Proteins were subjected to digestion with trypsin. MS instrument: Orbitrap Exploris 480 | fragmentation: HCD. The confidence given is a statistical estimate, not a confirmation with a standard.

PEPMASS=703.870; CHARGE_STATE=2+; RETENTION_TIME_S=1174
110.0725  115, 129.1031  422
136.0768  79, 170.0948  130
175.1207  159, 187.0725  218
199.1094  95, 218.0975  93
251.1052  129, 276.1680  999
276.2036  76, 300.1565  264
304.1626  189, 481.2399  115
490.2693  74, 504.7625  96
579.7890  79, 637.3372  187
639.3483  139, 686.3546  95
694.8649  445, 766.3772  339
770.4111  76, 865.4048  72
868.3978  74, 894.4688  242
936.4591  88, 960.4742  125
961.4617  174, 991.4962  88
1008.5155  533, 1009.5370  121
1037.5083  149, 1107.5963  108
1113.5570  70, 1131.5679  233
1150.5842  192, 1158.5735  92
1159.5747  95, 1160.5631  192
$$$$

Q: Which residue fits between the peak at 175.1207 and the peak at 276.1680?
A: The residue matching the gap of 101.0473 is threonine (T), residue mass 101.0477.

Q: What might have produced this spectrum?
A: EGLVNKEFVDTR
Conf.: 0.99

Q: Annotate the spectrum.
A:
175.12	y1
187.07	b2
276.17	y2
300.16	b3
490.27	y4
504.76	y8^2
637.34	y5
639.35	y11^2
694.86	precursor-H2O^2
766.38	y6
770.41	b7
894.47	y7
991.50	y8-NH3
1008.52	y8
1107.60	y9
1113.56	b10-H2O
1131.57	b10

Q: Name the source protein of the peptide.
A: Formate dehydrogenase (NADP) alpha subunit (SAMN02745219_03250, A0A1M6LVE9, Desulfofundulus thermosubterraneus), residues 81 to 92.

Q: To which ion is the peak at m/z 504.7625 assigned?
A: The signal at m/z 504.7625 is annotated y8^2: the last 8 residues (NKEFVDTR), charge 2+.

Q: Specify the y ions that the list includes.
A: y1, y2, y4, y5, y6, y7, y8, y9 and y11.

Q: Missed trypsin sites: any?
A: 1: after K6.